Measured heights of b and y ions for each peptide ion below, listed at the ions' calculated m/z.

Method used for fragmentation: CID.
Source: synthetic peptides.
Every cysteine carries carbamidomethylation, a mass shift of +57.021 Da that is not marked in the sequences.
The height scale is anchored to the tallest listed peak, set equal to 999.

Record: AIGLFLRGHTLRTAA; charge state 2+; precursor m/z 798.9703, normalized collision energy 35
- 242.150/40 [b3]
- 262.140/4 [y3]
- 355.234/50 [b4]
- 385.219/13 [y7 2+]
- 386.247/17 [b7 2+]
- 418.241/61 [y4]
- 483.288/57 [b9 2+]
- 491.781/18 [y9 2+]
- 502.302/115 [b5]
- 531.325/79 [y5]
- 533.811/104 [b10 2+]
- 548.323/56 [y10 2+]
- 590.353/79 [b11 2+]
- 615.386/65 [b6]
- 621.857/54 [y11 2+]
- 632.373/156 [y6]
- 668.404/617 [b12 2+]
- 678.399/74 [y12 2+]
- 706.910/97 [y13 2+]
- 718.928/239 [b13 2+]
- 754.446/753 [b14 2+]
- 763.452/999 [y14 2+]
- 769.432/275 [y7]
- 771.488/369 [b7]
- 826.453/554 [y8]
- 828.509/89 [b8]
- 965.568/375 [b9]
- 982.554/42 [y9]
- 1066.616/58 [b10]
- 1095.638/34 [y10]
- 1179.700/141 [b11]
- 1242.707/17 [y11]
- 1335.801/5 [b12]
- 1355.791/1 [y12]
- 1412.812/3 [y13]
- 1525.896/2 [y14]

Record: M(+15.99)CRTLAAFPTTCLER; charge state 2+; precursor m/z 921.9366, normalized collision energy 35
- 304.162/16 [y2]
- 308.073/9 [b2]
- 410.694/10 [b7 2+]
- 417.246/47 [y3]
- 438.716/8 [y7 2+]
- 464.174/50 [b3]
- 484.228/30 [b8 2+]
- 512.250/14 [y8 2+]
- 532.754/33 [b9 2+]
- 565.222/31 [b4]
- 577.276/47 [y4]
- 583.278/17 [b10 2+]
- 583.287/17 [y10 2+]
- 678.306/60 [b5]
- 678.324/60 [y5]
- 690.353/28 [y12 2+]
- 713.817/23 [b12 2+]
- 749.343/42 [b6]
- 768.404/58 [y13 2+]
- 770.359/24 [b13 2+]
- 779.372/32 [y6]
- 820.380/103 [b7]
- 848.419/104 [y14 2+]
- 876.424/999 [y7]
- 967.449/188 [b8]
- 1023.493/165 [y8]
- 1064.502/11 [b9]
- 1094.530/199 [y9]
- 1165.549/182 [b10]
- 1165.567/182 [y10]
- 1266.597/21 [b11]
- 1278.651/79 [y11]
- 1379.699/109 [y12]
- 1426.628/8 [b12]
- 1535.800/4 [y13]
- 1668.754/105 [b14]
- 1695.831/3 [y14]

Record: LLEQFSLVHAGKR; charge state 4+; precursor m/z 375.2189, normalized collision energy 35
- 152.111/1 [y2 2+]
- 175.119/72 [y1]
- 190.115/11 [y5 3+]
- 216.140/22 [y4 2+]
- 227.175/177 [b2]
- 260.833/116 [y7 3+]
- 284.669/140 [y5 2+]
- 289.843/239 [y8 3+]
- 303.214/15 [y2]
- 334.204/470 [y6 2+]
- 338.866/182 [y9 3+]
- 356.218/64 [b3]
- 360.235/103 [y3]
- 381.552/11 [y10 3+]
- 390.746/755 [y7 2+]
- 424.567/339 [y11 3+]
- 431.272/31 [y4]
- 434.262/999 [y8 2+]
- 462.261/272 [y12 3+]
- 484.277/369 [b4]
- 507.796/151 [y9 2+]
- 568.331/15 [y5]
- 571.825/26 [y10 2+]
- 598.327/1 [b11 2+]
- 631.345/120 [b5]
- 636.346/3 [y11 2+]
- 667.400/3 [y6]
- 718.377/26 [b6]
- 780.484/1 [y7]
- 831.461/3 [b7]